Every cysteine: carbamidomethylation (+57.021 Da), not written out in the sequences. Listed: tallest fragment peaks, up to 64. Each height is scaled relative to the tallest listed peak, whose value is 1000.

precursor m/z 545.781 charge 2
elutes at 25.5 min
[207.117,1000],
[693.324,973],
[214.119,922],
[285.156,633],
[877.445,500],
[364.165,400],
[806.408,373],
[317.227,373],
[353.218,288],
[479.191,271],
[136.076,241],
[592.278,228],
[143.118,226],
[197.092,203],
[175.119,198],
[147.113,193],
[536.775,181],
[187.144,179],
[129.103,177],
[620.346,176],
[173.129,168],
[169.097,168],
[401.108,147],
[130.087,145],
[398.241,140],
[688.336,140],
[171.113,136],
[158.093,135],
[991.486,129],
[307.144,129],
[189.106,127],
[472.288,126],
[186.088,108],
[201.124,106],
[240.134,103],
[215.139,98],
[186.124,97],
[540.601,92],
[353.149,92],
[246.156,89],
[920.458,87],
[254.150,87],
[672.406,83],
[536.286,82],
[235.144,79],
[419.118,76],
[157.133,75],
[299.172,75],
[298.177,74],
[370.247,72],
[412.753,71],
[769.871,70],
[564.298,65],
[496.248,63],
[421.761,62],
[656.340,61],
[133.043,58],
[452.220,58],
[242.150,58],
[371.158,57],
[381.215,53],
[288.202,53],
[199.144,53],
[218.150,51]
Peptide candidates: {"VNAITLDGCK": "very strong"}
PTMs: only the fixed ones; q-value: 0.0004; Source protein: Adenylyl cyclase-associated protein (cap, P54654); Location: 355-364; Protein's organism: Dictyostelium discoideum; Measured neutral mass: 1089.547 Da; Order not fixed by the main ion series: none
Assigned peaks:
- 129.103: y1-H2O
- 130.087: y1-NH3
- 133.043: imm C(cam)
- 147.113: y1
- 158.093: int NA-CO
- 186.088: int NA
- 186.124: a2
- 187.144: int IT-CO
- 197.092: b2-NH3
- 214.119: b2
- 215.139: int IT
- 285.156: b3
- 299.172: int NAI
- 307.144: y2
- 364.165: y3
- 370.247: a4
- 381.215: b4-NH3
- 398.241: b4
- 479.191: y4
- 496.248: y9++
- 536.775: precursor-H2O++
- 592.278: y5
- 693.324: y6
- 806.408: y7
- 877.445: y8
- 991.486: y9

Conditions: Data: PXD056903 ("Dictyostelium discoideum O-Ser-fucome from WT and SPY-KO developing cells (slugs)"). The origin of the sample is Dictyostelium discoideum. The proteins were cleaved with trypsin. MS instrument: Q Exactive Plus | fragmentation: HCD.